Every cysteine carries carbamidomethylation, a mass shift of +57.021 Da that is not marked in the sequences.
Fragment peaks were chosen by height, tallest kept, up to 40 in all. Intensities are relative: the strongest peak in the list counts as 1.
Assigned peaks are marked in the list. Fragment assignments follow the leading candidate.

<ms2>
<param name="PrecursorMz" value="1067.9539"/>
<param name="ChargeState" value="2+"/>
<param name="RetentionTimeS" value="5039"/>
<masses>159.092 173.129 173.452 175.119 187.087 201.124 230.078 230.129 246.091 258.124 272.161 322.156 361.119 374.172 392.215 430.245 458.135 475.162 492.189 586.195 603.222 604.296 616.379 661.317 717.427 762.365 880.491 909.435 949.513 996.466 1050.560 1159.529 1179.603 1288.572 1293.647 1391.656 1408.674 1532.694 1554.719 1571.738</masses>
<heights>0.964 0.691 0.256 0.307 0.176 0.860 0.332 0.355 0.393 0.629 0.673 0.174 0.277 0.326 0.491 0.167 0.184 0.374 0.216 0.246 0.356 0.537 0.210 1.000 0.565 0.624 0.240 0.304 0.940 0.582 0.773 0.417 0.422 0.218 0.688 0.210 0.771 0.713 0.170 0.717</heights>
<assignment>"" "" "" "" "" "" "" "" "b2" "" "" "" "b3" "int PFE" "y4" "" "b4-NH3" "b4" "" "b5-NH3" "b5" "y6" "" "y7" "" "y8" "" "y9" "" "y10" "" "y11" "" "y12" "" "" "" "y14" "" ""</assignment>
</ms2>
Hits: {"MNDNQPFEYSFTGPDGSTK": "99%"}
Formula: C92H131N23O34S
Theoretical neutral mass: 2133.8949 Da
Mass error: -0.8 ppm
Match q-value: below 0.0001
From protein: Alpha-2-macroglobulin family protein (HMPREF0397_0223, D5RAI8)
Position in protein: 409-427
Order not fixed by the main ion series: M1-N2, P6-F7, P14-D15, G16-K19

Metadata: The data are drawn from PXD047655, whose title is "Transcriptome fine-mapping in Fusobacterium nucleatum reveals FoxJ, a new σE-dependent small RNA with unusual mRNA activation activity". The origin of the sample is Fusobacterium nucleatum subsp. nucleatum ATCC 23726. Sample conditions: strain: ATCC 23726; material: cells; genome: NZ_CP028109.1. The proteins had been digested by trypsin. The fragmentation method was HCD, and the measurements were made on Orbitrap Fusion.